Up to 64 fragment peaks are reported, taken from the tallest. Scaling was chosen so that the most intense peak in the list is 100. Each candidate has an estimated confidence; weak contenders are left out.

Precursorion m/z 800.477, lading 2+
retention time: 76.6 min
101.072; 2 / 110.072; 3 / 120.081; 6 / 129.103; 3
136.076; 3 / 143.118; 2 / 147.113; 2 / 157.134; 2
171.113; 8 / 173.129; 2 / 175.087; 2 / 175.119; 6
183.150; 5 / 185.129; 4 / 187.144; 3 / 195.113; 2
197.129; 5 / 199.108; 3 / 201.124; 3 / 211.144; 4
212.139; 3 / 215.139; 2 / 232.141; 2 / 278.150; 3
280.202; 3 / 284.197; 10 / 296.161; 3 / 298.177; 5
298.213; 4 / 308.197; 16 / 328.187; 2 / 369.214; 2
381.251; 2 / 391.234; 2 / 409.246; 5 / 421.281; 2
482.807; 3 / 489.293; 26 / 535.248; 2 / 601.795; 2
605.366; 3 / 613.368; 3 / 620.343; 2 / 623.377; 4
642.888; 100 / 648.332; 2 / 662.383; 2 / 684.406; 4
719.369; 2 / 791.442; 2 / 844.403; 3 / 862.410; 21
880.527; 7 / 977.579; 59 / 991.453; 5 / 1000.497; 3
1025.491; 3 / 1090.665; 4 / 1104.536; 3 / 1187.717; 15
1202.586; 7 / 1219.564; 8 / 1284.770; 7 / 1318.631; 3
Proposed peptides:
#1 ITTPPLPPVAPEVLR 99%
Molecular formula: C75H126N18O20; Backbone bonds with an ion: 9 of 14; Source protein: Constitutive coactivator of PPAR-gamma-like protein 1 (FAM120A, Q9NZB2); Protein positions: 543-557; Protein's organism: Homo sapiens
Identified fragments: {"143.118": "VA-CO internal", "171.113": "VA internal", "175.119": "y1", "183.150": "PL-CO internal", "187.144": "a2", "195.113": "PP internal", "197.129": "b2-H2O", "199.108": "TP internal", "211.144": "PL internal", "215.139": "b2", "278.150": "TPP-H2O internal", "296.161": "TPP internal", "298.177": "b3-H2O", "308.197": "PPL internal", "409.246": "TPPL internal", "489.293": "y9^2", "605.366": "b6-H2O", "613.368": "y5", "623.377": "b6", "642.888": "y12^2", "684.406": "y6", "880.527": "y8", "977.579": "y9", "1090.665": "y10", "1187.717": "y11", "1284.770": "y12"}

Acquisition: Taxonomy: Homo sapiens. Fragmentation technique: HCD.